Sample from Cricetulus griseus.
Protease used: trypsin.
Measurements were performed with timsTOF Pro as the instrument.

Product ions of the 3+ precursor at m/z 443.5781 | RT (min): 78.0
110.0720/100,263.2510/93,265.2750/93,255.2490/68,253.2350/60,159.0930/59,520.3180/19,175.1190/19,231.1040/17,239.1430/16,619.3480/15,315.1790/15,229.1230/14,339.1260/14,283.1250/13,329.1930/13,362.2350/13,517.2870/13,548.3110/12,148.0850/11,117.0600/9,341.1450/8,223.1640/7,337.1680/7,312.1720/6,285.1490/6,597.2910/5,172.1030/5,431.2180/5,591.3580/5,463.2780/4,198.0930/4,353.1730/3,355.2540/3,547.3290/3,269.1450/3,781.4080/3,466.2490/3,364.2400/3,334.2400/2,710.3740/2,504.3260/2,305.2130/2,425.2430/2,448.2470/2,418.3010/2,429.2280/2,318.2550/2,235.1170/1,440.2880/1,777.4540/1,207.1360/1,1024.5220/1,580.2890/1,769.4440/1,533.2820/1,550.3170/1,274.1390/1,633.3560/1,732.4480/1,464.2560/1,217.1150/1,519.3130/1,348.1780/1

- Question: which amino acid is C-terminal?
  Arginine, symbol R.

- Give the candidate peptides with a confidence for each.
  [TMTpro]-GWALMHPGR
Probability correct: 99%

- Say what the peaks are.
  [(175.1190, "y1+"), (329.1930, "y3+"), (466.2490, "y4+"), (597.2910, "y5+"), (710.3740, "y6+"), (781.4080, "y7+"), (362.2350, "b1+"), (548.3110, "b2+"), (619.3480, "b3+"), (732.4480, "b4+"), (312.1720, "y3-NH3+"), (334.2400, "a1+"), (520.3180, "a2+"), (591.3580, "a3+"), (110.0720, "immonium H"), (159.0930, "immonium W"), (305.2130, "tag ion")]

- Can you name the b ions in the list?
  b1, b2, b3 and b4.

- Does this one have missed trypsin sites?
  No site was missed.

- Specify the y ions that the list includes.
  y1, y3, y4, y5, y6 and y7.

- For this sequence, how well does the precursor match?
  m/z calculated: 443.5787. Resulting error: -1.5 ppm.